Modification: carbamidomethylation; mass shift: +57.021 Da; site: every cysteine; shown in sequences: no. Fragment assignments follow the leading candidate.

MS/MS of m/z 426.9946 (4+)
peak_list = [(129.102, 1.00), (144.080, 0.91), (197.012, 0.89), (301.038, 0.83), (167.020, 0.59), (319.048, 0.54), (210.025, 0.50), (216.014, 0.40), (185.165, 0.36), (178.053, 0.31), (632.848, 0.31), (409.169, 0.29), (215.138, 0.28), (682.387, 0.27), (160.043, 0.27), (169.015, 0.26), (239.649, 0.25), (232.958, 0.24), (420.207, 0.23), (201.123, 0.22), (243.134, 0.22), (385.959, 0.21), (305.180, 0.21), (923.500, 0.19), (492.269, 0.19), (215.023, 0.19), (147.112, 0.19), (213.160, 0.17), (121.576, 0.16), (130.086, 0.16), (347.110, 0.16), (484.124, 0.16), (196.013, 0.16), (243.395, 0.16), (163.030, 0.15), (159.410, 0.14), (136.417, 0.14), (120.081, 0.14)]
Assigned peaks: 147.112 [y1], 305.180 [y3], 420.207 [y4], 923.500 [y8], 632.848 [y11++], 682.387 [y12++], 213.160 [b2], 129.102 [y1-H2O], 130.086 [y1-NH3], 185.165 [a2], 120.081 [immonium F]
Top candidate: VLEVVKNFEKVDASK
Confidence in the match: very high
Could also be: none
Calculated monoisotopic mass: 1703.9458 Da
Matched intensity: 27%
Observed mass: 1703.949 Da
Residues the ladder does not order: V1-L2, V5-N7, F8-V11, A13-S14

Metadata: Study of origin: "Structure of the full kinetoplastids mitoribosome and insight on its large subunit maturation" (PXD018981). Species listed for the study: Leishmania tarentolae and Trypanosoma cruzi cruzi. The protein sample was treated with trypsin for digestion. Data acquired on Q Exactive.